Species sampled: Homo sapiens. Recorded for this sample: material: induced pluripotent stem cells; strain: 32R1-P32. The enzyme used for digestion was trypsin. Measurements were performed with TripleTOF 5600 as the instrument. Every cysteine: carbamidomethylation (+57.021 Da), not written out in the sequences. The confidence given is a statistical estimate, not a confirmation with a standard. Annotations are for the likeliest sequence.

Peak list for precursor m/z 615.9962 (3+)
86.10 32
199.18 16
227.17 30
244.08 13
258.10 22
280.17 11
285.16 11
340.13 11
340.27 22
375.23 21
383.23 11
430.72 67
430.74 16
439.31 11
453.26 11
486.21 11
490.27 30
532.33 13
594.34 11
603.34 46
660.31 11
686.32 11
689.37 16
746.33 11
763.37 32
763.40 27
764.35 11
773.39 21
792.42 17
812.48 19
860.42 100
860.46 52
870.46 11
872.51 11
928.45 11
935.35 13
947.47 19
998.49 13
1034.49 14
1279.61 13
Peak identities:
* 86.10 = Imm-L/I
* 199.18 = a2
* 430.72 = y7 2+
* 490.27 = y4
* 603.34 = y5
* 686.32 = internal PCLDLS
* 763.37 = y6
* 812.48 = b8
* 860.42 = y7
* 947.47 = y8
* 1034.49 = y9
* 1279.61 = y12
Interpretation: LLLVQTGSSSPCLDLSR - 90%
Chemical formula: C78H136N22O27S; Calculated monoisotopic mass: 1844.9666 Da; Precursor error: +0.1 ppm; Bonds covered: 7 of 16; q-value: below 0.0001; Species: Homo sapiens; Order not shown by the fragments: L1-Q5, T6-S8, D14-R17